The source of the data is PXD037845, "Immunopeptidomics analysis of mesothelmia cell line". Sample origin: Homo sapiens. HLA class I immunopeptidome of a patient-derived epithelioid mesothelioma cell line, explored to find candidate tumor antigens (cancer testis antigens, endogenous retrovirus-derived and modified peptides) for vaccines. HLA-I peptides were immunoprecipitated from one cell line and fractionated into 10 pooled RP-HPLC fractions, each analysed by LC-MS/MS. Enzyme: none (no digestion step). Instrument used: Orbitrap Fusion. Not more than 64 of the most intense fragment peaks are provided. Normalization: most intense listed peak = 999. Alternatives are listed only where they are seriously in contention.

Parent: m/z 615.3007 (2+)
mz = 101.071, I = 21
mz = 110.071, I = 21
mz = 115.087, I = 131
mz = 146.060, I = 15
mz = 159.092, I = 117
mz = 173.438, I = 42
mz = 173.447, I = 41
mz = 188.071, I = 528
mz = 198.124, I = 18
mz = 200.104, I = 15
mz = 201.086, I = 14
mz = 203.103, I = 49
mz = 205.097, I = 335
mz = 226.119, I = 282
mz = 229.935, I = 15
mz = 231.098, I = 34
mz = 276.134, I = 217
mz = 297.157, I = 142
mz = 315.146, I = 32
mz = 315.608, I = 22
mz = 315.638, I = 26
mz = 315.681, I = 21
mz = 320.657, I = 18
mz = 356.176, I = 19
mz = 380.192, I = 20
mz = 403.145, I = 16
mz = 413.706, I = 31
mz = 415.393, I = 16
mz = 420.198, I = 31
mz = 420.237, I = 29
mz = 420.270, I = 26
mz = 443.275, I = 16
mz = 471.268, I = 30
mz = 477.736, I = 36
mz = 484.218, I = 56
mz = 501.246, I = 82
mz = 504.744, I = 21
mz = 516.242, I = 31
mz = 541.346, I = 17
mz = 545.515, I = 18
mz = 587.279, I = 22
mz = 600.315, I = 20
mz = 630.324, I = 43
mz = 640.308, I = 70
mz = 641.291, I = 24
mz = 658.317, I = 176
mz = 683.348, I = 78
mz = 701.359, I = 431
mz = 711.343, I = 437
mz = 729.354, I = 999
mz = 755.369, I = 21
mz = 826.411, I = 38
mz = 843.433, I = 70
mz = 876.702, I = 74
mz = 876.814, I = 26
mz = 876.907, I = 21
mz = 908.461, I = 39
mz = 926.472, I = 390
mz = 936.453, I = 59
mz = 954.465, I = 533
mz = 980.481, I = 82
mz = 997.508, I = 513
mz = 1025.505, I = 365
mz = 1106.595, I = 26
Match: EETRAAAPQAW, probability 0.99
Monoisotopic mass: 1228.5836 Da; Precursor mass error: +2.6 ppm; Explained intensity: 77%; Cleavages seen: 7 of 10; Measured neutral mass: 1228.587 Da
Peak assignments: 729.354 -> b7, 954.465 -> b9, 997.508 -> a10, 711.343 -> b7-18, 701.359 -> a7, 926.472 -> a9, 1025.505 -> b10, 205.097 -> y1, 226.119 -> int(PQ), 276.134 -> y2, 658.317 -> b6, 297.157 -> int(APQ), 159.092 -> imm(W), 501.246 -> y4, 640.308 -> b6-18, 936.453 -> b9-18, 484.218 -> y4-17, 630.324 -> a6, 826.411 -> b8, 477.736 -> b9^2, 231.098 -> a2, 516.242 -> b4, 413.706 -> b8^2, 641.291 -> b6-17, 587.279 -> b5, 101.071 -> imm(Q), 504.744 -> b10-17^2, 356.176 -> b7-18^2, 320.657 -> b6-18^2, 198.124 -> int(PQ-28), 200.104 -> int(QA)